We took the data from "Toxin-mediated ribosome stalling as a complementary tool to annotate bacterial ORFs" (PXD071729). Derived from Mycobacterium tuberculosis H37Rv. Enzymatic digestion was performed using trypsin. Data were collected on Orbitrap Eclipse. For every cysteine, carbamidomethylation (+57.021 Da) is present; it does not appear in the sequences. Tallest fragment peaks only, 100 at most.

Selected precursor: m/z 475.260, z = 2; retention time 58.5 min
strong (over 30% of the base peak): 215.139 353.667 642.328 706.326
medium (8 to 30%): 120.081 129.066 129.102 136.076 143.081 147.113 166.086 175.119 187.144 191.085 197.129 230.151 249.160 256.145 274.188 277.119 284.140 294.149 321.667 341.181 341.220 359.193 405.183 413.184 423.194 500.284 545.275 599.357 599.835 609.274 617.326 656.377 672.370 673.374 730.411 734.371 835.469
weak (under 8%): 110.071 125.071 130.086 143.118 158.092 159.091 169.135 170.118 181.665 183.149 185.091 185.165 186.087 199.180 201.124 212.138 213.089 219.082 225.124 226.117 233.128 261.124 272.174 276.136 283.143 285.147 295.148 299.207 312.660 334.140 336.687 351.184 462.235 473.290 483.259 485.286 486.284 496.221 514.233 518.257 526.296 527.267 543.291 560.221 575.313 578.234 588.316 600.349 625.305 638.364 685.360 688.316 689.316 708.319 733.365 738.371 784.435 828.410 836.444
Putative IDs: {"KGISNVGQF": 0.75}
Identified fragments: 166.086 y1, 294.149 y2, 299.207 b3, 500.284 b5, 599.357 b6, 656.377 b7, 784.435 b8, 276.136 y2-18, 277.119 y2-17, 334.140 y3-17, 483.259 b5-17, 638.364 b7-18, 120.081 imm(F)